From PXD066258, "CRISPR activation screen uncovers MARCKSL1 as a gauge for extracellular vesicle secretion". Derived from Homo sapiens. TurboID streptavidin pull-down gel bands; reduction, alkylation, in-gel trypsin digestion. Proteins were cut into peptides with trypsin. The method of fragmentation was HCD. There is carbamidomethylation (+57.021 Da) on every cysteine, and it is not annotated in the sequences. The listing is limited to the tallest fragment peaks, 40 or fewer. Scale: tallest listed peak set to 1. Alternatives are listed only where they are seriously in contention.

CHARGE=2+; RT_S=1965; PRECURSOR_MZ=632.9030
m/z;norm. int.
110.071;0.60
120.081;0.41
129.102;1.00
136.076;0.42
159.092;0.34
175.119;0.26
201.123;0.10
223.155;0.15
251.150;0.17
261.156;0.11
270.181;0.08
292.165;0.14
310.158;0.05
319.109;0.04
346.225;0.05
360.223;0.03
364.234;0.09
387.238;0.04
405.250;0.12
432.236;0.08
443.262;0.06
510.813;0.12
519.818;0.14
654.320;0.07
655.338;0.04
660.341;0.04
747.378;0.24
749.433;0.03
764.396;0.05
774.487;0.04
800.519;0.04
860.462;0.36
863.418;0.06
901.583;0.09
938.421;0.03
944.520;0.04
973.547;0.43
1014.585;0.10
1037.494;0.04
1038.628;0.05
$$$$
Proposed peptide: ILHTLLTLVNK (very high)
Mods: none
Formula: C59H105N15O15
Precursor mass error: -0.0 ppm
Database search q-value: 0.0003
Precursor neutral mass: 1263.791 Da
Order not fixed by the main ion series: T7-L8, N10-K11
Peak assignments:
129.10	y1-H2O
110.07	Imm-H
519.82	y9(2+)
510.81	y9-H2O(2+)
261.16	y2
364.23	b3
1038.63	y9
346.23	b6(2+)
800.52	y7
774.49	b7-H2O
360.22	y3